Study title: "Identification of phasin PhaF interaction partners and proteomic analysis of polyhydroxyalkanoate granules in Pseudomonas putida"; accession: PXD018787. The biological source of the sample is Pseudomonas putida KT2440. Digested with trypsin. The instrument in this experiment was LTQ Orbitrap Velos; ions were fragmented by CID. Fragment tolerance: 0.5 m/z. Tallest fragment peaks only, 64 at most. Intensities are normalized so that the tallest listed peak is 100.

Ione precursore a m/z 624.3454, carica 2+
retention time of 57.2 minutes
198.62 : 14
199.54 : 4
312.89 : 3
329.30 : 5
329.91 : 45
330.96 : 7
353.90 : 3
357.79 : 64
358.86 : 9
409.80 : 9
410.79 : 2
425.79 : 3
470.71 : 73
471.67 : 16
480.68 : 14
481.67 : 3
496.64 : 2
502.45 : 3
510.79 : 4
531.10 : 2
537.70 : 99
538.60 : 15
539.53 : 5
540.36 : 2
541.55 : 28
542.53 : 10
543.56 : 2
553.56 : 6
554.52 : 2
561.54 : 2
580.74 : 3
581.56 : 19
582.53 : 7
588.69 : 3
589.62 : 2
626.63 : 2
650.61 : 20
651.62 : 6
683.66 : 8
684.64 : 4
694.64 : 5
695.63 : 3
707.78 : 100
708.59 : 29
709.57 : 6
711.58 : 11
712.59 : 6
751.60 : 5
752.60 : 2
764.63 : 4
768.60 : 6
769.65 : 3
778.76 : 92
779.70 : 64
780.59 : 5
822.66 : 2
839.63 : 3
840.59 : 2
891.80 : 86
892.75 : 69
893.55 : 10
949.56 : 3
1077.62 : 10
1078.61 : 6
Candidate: [+57.0215]-IWLAGIGAYAR
Assignment confidence: 75%
Could also be: none
Precursor neutral mass: 1246.676 Da
Marked peaks: 470.71 is b3, 471.67 is b3 isotope, 480.68 is y4, 481.67 is y4 isotope, 537.70 is y5, 538.60 is y5 isotope, 541.55 is b4, 542.53 is b4 isotope, 580.74 is b5-H2O, 650.61 is y6, 651.62 is y6 isotope, 683.66 is a6, 707.78 is y7, 708.59 is y7 isotope, 711.58 is b6, 712.59 is b6 isotope, 768.60 is b7, 769.65 is b7 isotope, 778.76 is y8, 839.63 is b8, 840.59 is b8 isotope, 891.80 is y9, 1077.62 is y10, 1078.61 is y10 isotope